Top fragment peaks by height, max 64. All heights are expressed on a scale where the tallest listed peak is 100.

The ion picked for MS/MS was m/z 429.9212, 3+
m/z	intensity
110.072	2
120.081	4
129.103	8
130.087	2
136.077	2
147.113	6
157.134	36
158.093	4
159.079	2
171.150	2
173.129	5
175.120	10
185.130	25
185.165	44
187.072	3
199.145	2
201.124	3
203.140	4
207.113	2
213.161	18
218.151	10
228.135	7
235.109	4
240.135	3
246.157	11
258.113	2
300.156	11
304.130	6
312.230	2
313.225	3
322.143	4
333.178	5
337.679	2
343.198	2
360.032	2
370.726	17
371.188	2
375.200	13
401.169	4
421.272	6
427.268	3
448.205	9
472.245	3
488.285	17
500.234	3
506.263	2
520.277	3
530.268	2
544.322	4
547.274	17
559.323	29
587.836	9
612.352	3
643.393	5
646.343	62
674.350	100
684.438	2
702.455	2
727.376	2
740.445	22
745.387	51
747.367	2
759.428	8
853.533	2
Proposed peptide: LSSFLPPKDRK, high, 90%
Formula: C59H98N16O16; Calculated monoisotopic mass: 1286.7347 Da; Precursor error: +5.5 ppm; Intensity explained: 14%; Cleavages seen: 6 of 10; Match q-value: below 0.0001; Source protein: Chemotaxis protein MotA (motA-2, Q729W8); Protein positions: 238-248; Measured neutral mass: 1286.742 Da; Residues the ladder does not order: S3-F4, P7-R10
Peak labels:
147.11  y1
643.39  y5
740.45  y6
370.73  y6^2
853.53  y7
427.27  y7^2
544.32  y9^2
587.84  y10^2
201.12  b2
129.10  y1-H2O
130.09  y1-NH3
173.13  a2
120.08  imm. F
Further peaks fit a co-eluting peptide: VIVVDDAK (2+, m/z 429.75): b2 213.16, y2 218.15, b3 312.23, y3 333.18, y4 448.21, y5 547.27, y6 646.34, y7 759.43

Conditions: Organisms in this study: Nitratidesulfovibrio vulgaris str. Hildenborough and Methanococcus maripaludis S2. Experimental condition: material: whole cells; medium: CCMA medium, anaerobic, 37 °C; time: stationary phase. Proteolysis was carried out with trypsin. Run on Orbitrap Exploris 480, fragmented with HCD.